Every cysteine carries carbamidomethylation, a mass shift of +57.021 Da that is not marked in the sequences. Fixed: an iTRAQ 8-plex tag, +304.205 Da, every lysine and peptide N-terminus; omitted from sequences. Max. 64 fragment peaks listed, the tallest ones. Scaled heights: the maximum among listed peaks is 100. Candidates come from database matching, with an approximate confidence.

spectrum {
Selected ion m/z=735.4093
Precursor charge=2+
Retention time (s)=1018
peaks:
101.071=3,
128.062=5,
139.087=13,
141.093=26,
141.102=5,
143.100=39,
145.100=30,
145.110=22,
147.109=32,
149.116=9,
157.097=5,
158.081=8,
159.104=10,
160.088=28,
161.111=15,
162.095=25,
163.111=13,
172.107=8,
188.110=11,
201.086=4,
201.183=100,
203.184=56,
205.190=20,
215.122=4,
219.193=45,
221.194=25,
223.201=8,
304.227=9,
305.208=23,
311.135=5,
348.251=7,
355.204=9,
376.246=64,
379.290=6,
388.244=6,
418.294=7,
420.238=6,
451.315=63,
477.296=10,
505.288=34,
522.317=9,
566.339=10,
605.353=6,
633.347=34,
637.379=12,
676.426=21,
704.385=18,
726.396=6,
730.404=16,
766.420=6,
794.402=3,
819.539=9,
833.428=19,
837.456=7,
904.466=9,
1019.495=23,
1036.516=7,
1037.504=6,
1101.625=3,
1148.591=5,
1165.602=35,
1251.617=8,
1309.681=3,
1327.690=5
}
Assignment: AEQAEADK (near certain)
Modifications: only the fixed ones
Formula: C48[13C]14H104N16[15N]2O22
Mass error: +3.9 ppm
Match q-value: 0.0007
Neutral mass: 1468.804 Da
Order not shown by the fragments: none
Matched peaks: 101.071 immonium Q | 305.208 tag ion | 348.251 a1 | 376.246 b1 | 451.315 y1 | 477.296 a2 | 505.288 b2 | 566.339 y2 | 605.353 a3 | 633.347 b3 | 637.379 y3 | 704.385 b4 | 726.396 precursor-H2O^2 | 766.420 y4 | 833.428 b5 | 837.456 y5 | 904.466 b6 | 1019.495 b7

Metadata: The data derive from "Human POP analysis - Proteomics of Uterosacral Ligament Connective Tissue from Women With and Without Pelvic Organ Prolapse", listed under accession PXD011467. Sample origin: Homo sapiens. Recorded for this sample: material: uterosacral ligament connective tissue. Digestion of the proteins employed trypsin. MS/MS acquired on Q Exactive.